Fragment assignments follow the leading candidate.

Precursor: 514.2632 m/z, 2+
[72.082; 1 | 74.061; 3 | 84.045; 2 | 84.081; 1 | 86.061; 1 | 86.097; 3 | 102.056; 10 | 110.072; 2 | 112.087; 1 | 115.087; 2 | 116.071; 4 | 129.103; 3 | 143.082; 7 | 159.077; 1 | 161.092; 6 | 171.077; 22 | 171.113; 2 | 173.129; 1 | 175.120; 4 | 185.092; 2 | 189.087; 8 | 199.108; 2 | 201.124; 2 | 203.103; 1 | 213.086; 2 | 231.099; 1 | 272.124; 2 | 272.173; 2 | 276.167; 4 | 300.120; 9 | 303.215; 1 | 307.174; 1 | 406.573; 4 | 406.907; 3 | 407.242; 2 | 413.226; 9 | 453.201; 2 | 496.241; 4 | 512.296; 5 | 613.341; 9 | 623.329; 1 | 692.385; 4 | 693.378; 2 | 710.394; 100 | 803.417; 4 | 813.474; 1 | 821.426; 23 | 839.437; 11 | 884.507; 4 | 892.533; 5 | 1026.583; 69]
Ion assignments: 175.120 (y1) | 276.167 (y2) | 413.226 (y3) | 512.296 (y4) | 613.341 (y5) | 307.174 (y5^2) | 710.394 (y6) | 839.437 (y7) | 189.087 (b2) | 692.385 (y6-H2O) | 821.426 (y7-H2O) | 171.077 (b2-H2O) | 300.120 (b3-H2O) | 161.092 (a2) | 171.113 (internal-PT-CO) | 173.129 (internal-TV-CO) | 199.108 (internal-PT) | 201.124 (internal-TV) | 203.103 (internal-TE-CO) | 213.086 (internal-TE-H2O) | 231.099 (internal-TE) | 72.082 (Imm-V) | 74.061 (Imm-T) | 84.045 (Imm-E-H2O) | 102.056 (Imm-E) | 110.072 (Imm-H) | 112.087 (Imm-R-NH3)
Assignment: STEPTVHTR (prob. 99%)
Modifications: none
Matched intensity: 65%
Bonds covered: 7 of 8
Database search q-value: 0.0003
Precursor neutral mass: 1026.512 Da
Residues whose order the peaks leave open: S1-T2

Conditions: Taxon: Homo sapiens. The sample: extract: MHC class I immunoprecipitated peptides. No enzymatic digestion preceded the measurement of these peptides. Measurements were performed with orbitrap as the instrument.